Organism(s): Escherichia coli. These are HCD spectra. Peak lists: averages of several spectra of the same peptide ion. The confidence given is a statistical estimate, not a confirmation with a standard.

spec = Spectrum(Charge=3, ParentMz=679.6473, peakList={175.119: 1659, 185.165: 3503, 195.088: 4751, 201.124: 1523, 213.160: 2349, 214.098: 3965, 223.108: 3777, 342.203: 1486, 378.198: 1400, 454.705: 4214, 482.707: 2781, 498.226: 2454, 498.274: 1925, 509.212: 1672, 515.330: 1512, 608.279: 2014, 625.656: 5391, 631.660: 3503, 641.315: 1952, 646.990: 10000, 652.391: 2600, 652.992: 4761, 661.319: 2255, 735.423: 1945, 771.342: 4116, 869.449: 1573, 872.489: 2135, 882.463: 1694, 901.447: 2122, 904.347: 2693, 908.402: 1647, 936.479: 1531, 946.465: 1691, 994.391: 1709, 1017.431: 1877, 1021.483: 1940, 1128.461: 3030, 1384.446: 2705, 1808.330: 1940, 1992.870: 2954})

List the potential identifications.
- HGGQEVYHIH(ph)M(ox)HLLGGR: secure, 99%

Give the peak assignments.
[(646.990, "prec-H3PO4+++"), (195.088, "b2"), (454.705, "b8++"), (771.342, "b7"), (652.391, "y6"), (608.279, "b6"), (735.423, "y7-CH4SO"), (1021.483, "b9"), (509.212, "b5"), (175.119, "y1"), (908.402, "b8"), (515.330, "y5")]

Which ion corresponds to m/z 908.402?
m/z: 908.402 | Ion: b8 | Description: the first 8 residues (HGGQEVYH), charge 1+

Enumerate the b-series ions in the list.
b2, b5, b6, b7, b8 and b9.

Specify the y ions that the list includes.
y1, y5 and y6.